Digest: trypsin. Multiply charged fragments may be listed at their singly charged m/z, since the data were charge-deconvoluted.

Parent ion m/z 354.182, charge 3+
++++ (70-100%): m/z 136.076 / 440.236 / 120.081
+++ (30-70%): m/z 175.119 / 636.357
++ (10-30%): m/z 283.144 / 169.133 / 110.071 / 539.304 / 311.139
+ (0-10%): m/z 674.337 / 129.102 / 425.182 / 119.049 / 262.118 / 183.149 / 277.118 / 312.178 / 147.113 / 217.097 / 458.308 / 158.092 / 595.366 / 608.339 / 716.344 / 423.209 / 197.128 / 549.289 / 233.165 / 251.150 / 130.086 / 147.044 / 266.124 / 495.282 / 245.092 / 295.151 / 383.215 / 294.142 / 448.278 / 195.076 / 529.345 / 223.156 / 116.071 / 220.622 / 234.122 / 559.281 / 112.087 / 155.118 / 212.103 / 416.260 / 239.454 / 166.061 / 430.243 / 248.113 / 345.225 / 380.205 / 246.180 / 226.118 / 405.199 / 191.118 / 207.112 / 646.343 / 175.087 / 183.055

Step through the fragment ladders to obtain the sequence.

The precursor ion (m/z 354.182, charge 3+) has a neutral mass of 1059.524 Da.

The y ladder begins at 19.018 (water plus a proton) and is read from the C-terminus:
y1 175.119: +156.101 = R
y2 312.178: +137.059 = H
y3 383.215: +71.037 = A
y4 440.236: +57.021 = G
y5 539.304: +99.068 = V
y6 636.357: +97.053 = P
Remaining mass between the last y ion and MH+: 424.17 = a stretch of undetermined residues

b series from the N-terminal end, starting value H+ (1.007):
b2 311.139: +310.132 = a mass that would fit F + Y
b3 425.182: +114.043 = N

Putting the steps together: {310.132}NPVGAHR. This is not a full sequence.

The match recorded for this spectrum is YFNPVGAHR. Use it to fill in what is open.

Gap 310.132 -> YF (310.132)
Peptide mass: 1059.525 Da (calculated).

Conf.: near certain
Assigned peaks:
| m/z | ion |
|---|---|
| 110.071 | Imm-H |
| 112.087 | Imm-R-NH3 |
| 120.081 | Imm-F |
| 136.076 | Imm-Y |
| 158.092 | y1-NH3 |
| 169.133 | internal PV-CO |
| 175.119 | y1 |
| 197.128 | internal PV |
| 212.103 | internal NP |
| 220.622 | y4^2+ |
| 234.122 | internal FN-CO |
| 262.118 | internal FN |
| 266.124 | internal GAH |
| 283.144 | a2 |
| 295.151 | y2-NH3 |
| 311.139 | b2 |
| 312.178 | y2 |
| 383.215 | y3 |
| 423.209 | y4-NH3 |
| 425.182 | b3 |
| 440.236 | y4 |
| 539.304 | y5 |
| 636.357 | y6 |